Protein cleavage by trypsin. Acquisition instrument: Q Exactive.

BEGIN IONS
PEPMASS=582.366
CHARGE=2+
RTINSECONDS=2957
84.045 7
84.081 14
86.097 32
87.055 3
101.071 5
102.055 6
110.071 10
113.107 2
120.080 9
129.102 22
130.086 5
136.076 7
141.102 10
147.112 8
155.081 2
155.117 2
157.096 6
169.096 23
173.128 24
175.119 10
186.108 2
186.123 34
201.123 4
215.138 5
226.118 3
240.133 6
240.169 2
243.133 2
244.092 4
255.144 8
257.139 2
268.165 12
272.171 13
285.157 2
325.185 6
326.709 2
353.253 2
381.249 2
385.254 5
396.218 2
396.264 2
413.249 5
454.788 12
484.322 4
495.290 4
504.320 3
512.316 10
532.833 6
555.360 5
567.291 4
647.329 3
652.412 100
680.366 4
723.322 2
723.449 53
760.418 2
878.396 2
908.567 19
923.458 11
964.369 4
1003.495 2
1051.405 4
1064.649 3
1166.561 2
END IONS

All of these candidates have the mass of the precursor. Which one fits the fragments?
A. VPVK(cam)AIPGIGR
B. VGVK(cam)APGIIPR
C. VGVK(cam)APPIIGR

B, that is, VGVK(cam)APGIIPR. Counting the matched b and y ions gives 3 for A, 14 for B and 12 for C.

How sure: probable
Peaks accounted for:
175.12  y1
272.17  y2
385.25  y3
555.36  y5
652.41  y6
326.71  y6(2+)
723.45  y7
908.57  y8
454.79  y8(2+)
504.32  y9(2+)
1064.65  y10
532.83  y10(2+)
157.10  b2
512.32  b5
255.14  y2-17
495.29  b5-17
325.19  b7-17(2+)
129.10  a2
484.32  a5
141.10  internal AP-28
155.08  internal PG
169.10  internal AP
226.12  internal APG
268.17  internal PGI
381.25  internal PGII
413.25  internal GVK(cam)A
86.10  immonium L/I